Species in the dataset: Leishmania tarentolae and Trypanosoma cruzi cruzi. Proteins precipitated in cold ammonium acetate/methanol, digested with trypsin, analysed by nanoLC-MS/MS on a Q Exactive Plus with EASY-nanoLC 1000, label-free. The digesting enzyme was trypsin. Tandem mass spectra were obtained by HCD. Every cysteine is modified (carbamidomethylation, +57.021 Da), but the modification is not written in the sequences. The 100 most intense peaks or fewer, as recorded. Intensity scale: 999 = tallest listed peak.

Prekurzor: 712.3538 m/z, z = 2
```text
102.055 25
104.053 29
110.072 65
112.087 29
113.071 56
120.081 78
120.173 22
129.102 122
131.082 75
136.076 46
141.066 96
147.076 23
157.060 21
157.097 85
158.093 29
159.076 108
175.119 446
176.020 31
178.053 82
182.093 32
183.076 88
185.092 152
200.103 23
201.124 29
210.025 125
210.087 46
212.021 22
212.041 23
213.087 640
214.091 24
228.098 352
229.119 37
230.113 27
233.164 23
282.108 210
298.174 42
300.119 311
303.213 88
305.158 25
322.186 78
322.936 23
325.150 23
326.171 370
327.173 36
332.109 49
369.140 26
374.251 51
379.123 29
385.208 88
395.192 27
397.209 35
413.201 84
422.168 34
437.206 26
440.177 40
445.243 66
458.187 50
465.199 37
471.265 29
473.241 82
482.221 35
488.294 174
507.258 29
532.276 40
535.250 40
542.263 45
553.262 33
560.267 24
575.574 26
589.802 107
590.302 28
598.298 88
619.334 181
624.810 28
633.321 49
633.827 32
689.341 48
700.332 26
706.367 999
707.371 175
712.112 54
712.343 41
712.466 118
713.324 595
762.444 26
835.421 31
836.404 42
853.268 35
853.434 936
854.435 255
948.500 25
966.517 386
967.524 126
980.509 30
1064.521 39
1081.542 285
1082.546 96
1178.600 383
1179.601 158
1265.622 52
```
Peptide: ASSPDLFSMNAKR
Confidence: confident
Competing matches: n/a
Mods: none; Precursor error: +0.3 ppm; Matched intensity: 76%; Backbone bonds with an ion: 11 of 12; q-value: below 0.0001; Taxon: Leishmania tarentolae; Precursor neutral mass: 1422.693 Da; Stretches of unproven order: A1-S2
Explained peaks: 175.119: y1; 303.213: y2; 374.251: y3; 488.294: y4; 619.334: y5; 706.367: y6; 853.434: y7; 966.517: y8; 1081.542: y9; 1178.600: y10; 589.802: y10(2+); 1265.622: y11; 633.321: y11(2+); 159.076: b2; 458.187: b5; 158.093: y1-NH3; 471.265: y4-NH3; 689.341: y6-NH3; 835.421: y7-H2O; 836.404: y7-NH3; 948.500: y8-H2O; 1064.521: y9-NH3; 532.276: y9-H2O(2+); 624.810: y11-NH3(2+); 141.066: b2-H2O; 228.098: b3-H2O; 325.150: b4-H2O; 440.177: b5-H2O; 553.262: b6-H2O; 700.332: b7-H2O; 131.082: a2; 157.097: int SP-CO; 185.092: int SP; 201.124: int DL-CO; 213.087: int PD; 229.119: int DL; 282.108: int SPD-H2O; 300.119: int SPD; 326.171: int PDL; 413.201: int SPDL; 473.241: int PDLF; 560.267: int PDLFS; 104.053: imm(M); 112.087: imm(R-NH3); 120.081: imm(F); 214.091: int PD isotope; 327.173: int PDL isotope; 590.302: y10(2+) isotope; 633.827: y11(2+) isotope; 707.371: y6 isotope; 854.435: y7 isotope; 967.524: y8 isotope; 1082.546: y9 isotope; 1179.601: y10 isotope